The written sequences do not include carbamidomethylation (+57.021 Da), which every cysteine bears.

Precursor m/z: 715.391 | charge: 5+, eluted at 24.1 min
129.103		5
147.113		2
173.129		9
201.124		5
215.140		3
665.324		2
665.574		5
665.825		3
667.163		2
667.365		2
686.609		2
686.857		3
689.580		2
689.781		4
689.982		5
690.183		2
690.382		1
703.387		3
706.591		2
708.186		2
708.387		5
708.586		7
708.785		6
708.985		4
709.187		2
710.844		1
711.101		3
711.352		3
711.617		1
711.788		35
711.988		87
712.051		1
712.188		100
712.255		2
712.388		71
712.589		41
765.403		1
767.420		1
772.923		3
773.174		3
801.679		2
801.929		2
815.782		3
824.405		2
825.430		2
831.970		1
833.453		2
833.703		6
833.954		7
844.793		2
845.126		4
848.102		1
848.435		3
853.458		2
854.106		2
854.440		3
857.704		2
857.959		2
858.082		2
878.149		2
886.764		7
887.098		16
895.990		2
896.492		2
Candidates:
1) EIKDAKEQVSPLETTLEKFQQEKEELINKK: low, 60%
Precursor neutral mass: 3571.919 Da
Peak labels:
* 712.188 = parent-NH3^5+i
* 711.988 = parent-NH3^5
* 712.388 = parent-NH3^5+2i
* 712.589 = parent-NH3^5+3i
* 711.788 = parent-H2O^5
* 129.103 = y1-H2O
* 689.982 = y29^5+2i
* 845.126 = y21^3+i
* 689.781 = y29^5+i
* 815.782 = y20^3
* 215.140 = a2
* 896.492 = y14^2+i
* 844.793 = y21^3
* 690.183 = y29^5+3i
* 147.113 = y1
* 895.990 = y14^2
* 689.580 = y29^5
* 767.420 = y12^2

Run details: Taxonomy: Homo sapiens. Sample conditions: clinical group: histologically normal; time: fetal; material: ovary; extract: basic reversed-phase peptide fractionation; method: basic reversed-phase fractionation, LTQ Orbitrap Velos; fraction: 22. Peptides were produced with trypsin as the protease. Note that fragmentation was by HCD.